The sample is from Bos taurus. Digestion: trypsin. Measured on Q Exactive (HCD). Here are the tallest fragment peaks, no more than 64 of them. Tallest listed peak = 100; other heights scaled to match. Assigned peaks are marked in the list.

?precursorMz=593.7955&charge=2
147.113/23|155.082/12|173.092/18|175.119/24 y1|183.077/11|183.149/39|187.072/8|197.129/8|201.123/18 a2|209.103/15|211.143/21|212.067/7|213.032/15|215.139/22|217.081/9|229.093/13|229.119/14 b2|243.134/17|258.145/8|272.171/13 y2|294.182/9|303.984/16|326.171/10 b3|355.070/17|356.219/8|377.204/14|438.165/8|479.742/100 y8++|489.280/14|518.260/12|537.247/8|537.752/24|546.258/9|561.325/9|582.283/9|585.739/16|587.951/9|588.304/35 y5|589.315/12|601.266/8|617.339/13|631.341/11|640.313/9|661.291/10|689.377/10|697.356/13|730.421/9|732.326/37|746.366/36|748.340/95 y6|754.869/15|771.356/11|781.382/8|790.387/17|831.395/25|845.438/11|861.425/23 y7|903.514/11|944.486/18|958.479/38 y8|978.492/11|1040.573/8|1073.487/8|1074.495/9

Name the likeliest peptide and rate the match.
IDPIC(cam)SQTPR, secure
Another precursor seems to contribute: EAADSEHHTLQALTEK/3 at m/z 593.96, with 147.113 is y1; 377.204 is y3; 561.325 is y5; 903.514 is y8; 1040.573 is y9